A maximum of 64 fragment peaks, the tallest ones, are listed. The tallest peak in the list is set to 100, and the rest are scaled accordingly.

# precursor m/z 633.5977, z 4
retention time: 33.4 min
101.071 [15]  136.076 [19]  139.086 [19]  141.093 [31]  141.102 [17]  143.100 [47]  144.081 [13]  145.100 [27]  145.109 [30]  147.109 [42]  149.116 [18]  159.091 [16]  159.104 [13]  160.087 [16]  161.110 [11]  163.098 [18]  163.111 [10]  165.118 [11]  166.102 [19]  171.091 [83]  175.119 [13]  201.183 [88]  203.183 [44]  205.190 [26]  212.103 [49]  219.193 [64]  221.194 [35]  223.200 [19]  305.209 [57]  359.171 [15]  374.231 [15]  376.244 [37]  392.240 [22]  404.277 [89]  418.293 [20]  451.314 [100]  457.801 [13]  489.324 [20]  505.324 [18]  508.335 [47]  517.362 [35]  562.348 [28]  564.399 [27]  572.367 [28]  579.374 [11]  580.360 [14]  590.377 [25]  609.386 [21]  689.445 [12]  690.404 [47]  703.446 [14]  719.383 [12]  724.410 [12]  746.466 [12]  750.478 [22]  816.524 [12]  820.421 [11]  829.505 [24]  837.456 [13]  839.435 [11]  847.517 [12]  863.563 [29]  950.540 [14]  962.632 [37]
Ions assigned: [(451.314, "y1 +K[iTRAQ8plex]"), (508.335, "y2 +G"), (609.386, "y3 +T"), (724.410, "y4 +D"), (839.435, "y5 +D"), (376.244, "b1 +[iTRAQ8plex]-A"), (590.377, "b3 +LT"), (689.445, "b4 +V"), (746.466, "b5 +G"), (847.517, "b6 +T"), (572.367, "b3-H2O"), (829.505, "b6-H2O"), (305.209, "whole tag")]
Candidates:
1. [iTRAQ8plex]-ALTVGTIAPNFTTTDDTGK[iTRAQ8plex] (confidence 99%)
Elemental formula: C97[13C]14H183N27[15N]2O37; Bonds covered: 10 of 18; Organism: Microcystis aeruginosa; Order taken from the database: L2-T3, I7-T14

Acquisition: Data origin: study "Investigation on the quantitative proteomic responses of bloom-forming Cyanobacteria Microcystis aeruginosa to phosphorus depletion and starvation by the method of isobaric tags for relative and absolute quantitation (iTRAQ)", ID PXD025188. The sample was obtained from Microcystis aeruginosa. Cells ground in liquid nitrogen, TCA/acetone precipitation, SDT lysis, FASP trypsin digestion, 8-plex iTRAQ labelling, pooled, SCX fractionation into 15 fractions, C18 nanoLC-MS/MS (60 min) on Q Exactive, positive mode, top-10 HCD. Conditions of this sample: strain: FACHB-905; material: cells; medium: BG-11 with varied phosphorus; time: 7 days; mixed conditions: phosphorus 5.4 mg/L (2 replicates), 0.054 mg/L (3 replicates), 0 mg/L (3 replicates); fraction: SCX fraction 7. The digest was prepared with trypsin. Fragmentation by HCD; spectra measured on Q Exactive HF.